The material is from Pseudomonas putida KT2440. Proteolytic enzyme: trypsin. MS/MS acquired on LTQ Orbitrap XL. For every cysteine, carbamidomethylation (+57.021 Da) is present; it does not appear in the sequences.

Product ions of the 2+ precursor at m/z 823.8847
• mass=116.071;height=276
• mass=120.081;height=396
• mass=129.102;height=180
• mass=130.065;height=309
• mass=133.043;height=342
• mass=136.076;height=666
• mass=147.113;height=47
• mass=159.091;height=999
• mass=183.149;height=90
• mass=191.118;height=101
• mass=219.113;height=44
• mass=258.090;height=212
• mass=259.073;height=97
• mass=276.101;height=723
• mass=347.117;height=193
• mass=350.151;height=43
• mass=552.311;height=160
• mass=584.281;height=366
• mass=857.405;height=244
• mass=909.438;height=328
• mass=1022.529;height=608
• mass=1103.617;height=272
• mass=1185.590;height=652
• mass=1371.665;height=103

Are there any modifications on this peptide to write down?
None.

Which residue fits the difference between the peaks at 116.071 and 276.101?
The match is cysteine (C) with carbamidomethylation: gap 160.030, residue mass 160.031.

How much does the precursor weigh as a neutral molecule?
1645.755 Da. Working: subtract the proton mass 1.00728 from the m/z, then multiply by 2.

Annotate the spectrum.
116.071 [y1], 276.101 [y2], 219.113 [b2], 584.281 [b5], 909.438 [b8], 1022.529 [b9], 1185.590 [b10], 1371.665 [b11], 258.090 [y2-18], 191.118 [a2], 347.117 [WC internal], 350.151 [YW internal], 120.081 [Imm-F], 133.043 [Imm-C(cam)], 136.076 [Imm-Y], 159.091 [Imm-W]

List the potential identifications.
1. AFLHDPLDIYWCP: 99%

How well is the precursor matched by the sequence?
Taking 823.8872 as the calculated m/z, the error equals -3.1 ppm.

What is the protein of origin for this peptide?
6-phosphogluconolactonase (pgl, Q9EV79), residues 230 to 242 (shared; other genes: 1).